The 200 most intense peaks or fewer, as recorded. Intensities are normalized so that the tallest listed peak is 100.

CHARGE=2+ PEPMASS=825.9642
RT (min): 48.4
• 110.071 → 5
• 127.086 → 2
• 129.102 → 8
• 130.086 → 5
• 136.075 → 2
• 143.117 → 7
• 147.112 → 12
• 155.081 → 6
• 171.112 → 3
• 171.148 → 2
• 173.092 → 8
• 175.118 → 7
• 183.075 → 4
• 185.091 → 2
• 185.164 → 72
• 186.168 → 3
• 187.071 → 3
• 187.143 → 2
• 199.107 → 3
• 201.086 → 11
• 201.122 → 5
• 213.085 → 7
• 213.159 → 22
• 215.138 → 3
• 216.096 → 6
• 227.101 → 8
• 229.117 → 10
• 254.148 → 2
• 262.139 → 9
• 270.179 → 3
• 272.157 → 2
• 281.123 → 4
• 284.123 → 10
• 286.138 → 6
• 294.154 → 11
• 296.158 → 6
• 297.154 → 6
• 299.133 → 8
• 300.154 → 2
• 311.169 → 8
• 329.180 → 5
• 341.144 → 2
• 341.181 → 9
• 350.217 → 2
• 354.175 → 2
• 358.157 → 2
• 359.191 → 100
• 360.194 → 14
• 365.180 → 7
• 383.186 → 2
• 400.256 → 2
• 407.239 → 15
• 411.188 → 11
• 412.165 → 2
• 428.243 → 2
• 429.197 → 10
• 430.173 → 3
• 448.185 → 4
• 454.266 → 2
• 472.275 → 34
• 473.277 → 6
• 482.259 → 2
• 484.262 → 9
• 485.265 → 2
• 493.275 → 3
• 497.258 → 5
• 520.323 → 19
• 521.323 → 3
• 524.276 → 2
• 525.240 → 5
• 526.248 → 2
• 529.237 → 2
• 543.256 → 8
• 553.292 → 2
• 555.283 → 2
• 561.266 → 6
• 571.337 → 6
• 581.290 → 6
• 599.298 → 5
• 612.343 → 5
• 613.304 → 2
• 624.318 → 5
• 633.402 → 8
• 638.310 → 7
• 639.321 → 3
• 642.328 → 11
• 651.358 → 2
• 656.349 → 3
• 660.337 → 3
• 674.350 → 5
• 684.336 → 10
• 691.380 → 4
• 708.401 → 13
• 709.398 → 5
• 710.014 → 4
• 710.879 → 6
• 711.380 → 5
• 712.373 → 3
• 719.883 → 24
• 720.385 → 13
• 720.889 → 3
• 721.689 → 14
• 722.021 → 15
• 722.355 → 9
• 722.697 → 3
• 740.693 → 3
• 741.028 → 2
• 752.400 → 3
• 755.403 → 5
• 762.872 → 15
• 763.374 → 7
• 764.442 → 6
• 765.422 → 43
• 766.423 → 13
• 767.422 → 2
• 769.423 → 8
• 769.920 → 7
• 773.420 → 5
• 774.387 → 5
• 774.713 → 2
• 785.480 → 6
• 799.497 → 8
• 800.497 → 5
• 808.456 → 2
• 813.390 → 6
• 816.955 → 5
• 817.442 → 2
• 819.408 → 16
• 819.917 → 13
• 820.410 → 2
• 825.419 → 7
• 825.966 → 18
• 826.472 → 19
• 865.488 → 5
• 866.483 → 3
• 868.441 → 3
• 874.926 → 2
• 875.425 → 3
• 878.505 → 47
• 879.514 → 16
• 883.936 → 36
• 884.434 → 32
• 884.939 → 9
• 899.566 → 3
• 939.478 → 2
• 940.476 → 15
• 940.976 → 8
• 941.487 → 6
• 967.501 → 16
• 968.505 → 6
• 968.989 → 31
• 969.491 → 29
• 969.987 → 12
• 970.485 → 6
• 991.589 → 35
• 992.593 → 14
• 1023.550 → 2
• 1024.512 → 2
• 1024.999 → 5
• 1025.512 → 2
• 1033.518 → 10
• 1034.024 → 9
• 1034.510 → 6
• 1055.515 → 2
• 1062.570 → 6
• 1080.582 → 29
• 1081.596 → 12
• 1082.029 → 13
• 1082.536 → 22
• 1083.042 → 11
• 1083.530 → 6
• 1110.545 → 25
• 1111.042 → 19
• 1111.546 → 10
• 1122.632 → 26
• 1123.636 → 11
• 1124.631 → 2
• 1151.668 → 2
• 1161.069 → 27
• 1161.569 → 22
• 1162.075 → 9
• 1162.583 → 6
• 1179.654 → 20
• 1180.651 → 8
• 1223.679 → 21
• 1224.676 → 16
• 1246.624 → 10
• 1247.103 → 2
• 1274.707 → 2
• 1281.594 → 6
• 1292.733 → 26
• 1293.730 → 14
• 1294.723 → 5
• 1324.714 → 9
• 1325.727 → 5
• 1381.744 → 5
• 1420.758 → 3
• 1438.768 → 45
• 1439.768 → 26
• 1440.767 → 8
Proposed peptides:
- LVGGTTMIIGHVLPDK, 99%
PTMs: none
Calculated monoisotopic mass: 1649.9175 Da
Mass error: -2.2 ppm
Intensity explained: 51%
Bond coverage: 15 of 15
Organism: Homo sapiens
Order not shown by the fragments: none
Matched peaks:
mz,ion
110.071,imm H
129.102,y1-H2O+
130.086,y1-NH3+
143.117,internal-IG-CO
147.112,y1+
171.112,internal-IG
185.091,internal-PD-CO
185.164,a2+
186.168,a2+ iso1
213.085,internal-PD
213.159,b2+
216.096,internal-GGT
262.139,y2+
270.179,b3+
294.154,internal-GHV
341.181,y3-H2O+
350.217,internal-HVL
359.191,y3+
360.194,y3+ iso1
407.239,internal-IGHV
454.266,y4-H2O+
472.275,y4+
473.277,y4+ iso1
571.337,y5+
612.343,y11++
642.328,b7-H2O+
660.337,b7+
691.380,y13++
708.401,y6+
709.398,y6+ iso1
710.879,y14-H2O++
711.380,y14-H2O++ iso1
719.883,y14++
720.385,y14++ iso1
720.889,y14++ iso2
755.403,b8-H2O+
765.422,y7+
766.423,y7+ iso1
767.422,y7+ iso2
769.423,y15++
769.920,y15++ iso1
773.420,b8+
816.955,precursor-H2O++
817.442,precursor-NH3++
825.966,precursor++
826.472,precursor++ iso1
878.505,y8+
879.514,y8+ iso1
991.589,y9+
992.593,y9+ iso1
1062.570,b11-H2O+
1080.582,b11+
1122.632,y10+
1123.636,y10+ iso1
1124.631,y10+ iso2
1179.654,b12+
1180.651,b12+ iso1
1223.679,y11+
1224.676,y11+ iso1
1292.733,b13+
1293.730,b13+ iso1
1294.723,b13+ iso2
1324.714,y12+
1325.727,y12+ iso1
1381.744,y13+
1420.758,y14-H2O+
1438.768,y14+
1439.768,y14+ iso1
1440.767,y14+ iso2

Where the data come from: Source organism: Homo sapiens. The fragments were produced by HCD.